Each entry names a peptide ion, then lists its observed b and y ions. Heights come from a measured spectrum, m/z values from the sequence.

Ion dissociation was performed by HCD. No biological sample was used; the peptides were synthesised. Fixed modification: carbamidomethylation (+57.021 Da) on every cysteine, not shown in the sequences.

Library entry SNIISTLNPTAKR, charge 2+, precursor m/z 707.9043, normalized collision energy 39
175.119 120 y1
202.082 999 b2
303.214 20 y2
315.166 280 b3
374.251 20 y3
428.250 30 b4
572.352 150 y5
686.394 110 y6
799.478 70 y7
900.526 90 y8
987.558 360 y9
1100.642 160 y10
1213.726 20 y11

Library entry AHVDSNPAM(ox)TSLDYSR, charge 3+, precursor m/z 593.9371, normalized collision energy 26
175.119 20 y1
209.103 110 b2
262.151 20 y2
308.172 60 b3
312.640 50 b6 2+
361.167 380 b7 2+
396.685 290 b8 2+
421.206 20 y7 2+
423.199 30 b4
425.214 100 y3
470.203 180 b9 2+
494.724 60 y8 2+
510.231 20 b5
520.727 50 b10 2+
540.241 200 y4
578.769 170 y10 2+
624.274 999 b6
653.325 270 y5
740.357 280 y6
792.363 210 b8
841.405 440 y7
939.399 60 b9
988.440 579 y8
1059.478 30 y9

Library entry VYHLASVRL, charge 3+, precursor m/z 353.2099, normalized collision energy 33
132.102 20 y1
288.203 50 y2
387.271 60 y3
398.245 250 y7 2+
400.198 160 b3
474.303 260 y4
479.777 20 y8 2+
545.341 999 y5
658.425 989 y6
795.484 40 y7

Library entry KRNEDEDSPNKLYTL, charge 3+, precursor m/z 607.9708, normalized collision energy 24
132.102 360 y1
233.150 669 y2
322.162 130 b5 2+
386.683 90 b6 2+
396.213 50 y3
424.747 350 y7 2+
444.196 370 b7 2+
468.263 50 y8 2+
487.712 350 b8 2+
528.289 30 b4
590.298 20 y10 2+
593.260 70 b10 2+
637.392 30 y5
643.316 70 b5
657.308 200 b11 2+
713.850 380 b12 2+
751.435 50 y6
772.358 50 b6
795.381 999 b13 2+
845.905 579 b14 2+
848.488 260 y7
887.385 270 b7
935.520 80 y8
974.417 130 b8
1050.547 20 y9

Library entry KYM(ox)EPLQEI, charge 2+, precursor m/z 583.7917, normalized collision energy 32
132.102 576 y1
261.145 118 y2
284.625 35 b4 2+
292.166 35 b2
333.152 165 b5 2+
389.203 47 y3
389.694 35 b6 2+
439.201 129 b3
453.723 35 b7 2+
518.244 71 b8 2+
568.244 799 b4
599.340 82 y5
665.296 388 b5
778.380 999 b6
906.439 494 b7
1035.482 247 b8

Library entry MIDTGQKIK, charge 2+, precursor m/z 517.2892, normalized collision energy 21
147.113 160 y1
245.132 549 b2
260.197 50 y2
337.713 20 y6 2+
360.159 220 b3
388.292 30 y3
395.227 240 y7 2+
451.769 260 y8 2+
461.206 50 b4
516.350 30 y4
573.372 140 y5
646.286 20 b6
674.420 240 y6
774.381 40 b7
789.446 999 y7
887.466 130 b8
902.531 120 y8

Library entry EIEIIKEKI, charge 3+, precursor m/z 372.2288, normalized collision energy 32
132.102 420 y1
243.134 450 b2
259.171 120 y4 2+
260.197 420 y2
315.713 290 y5 2+
372.255 240 y6 2+
389.239 260 y3
436.776 120 y7 2+
517.334 999 y4
630.419 729 y5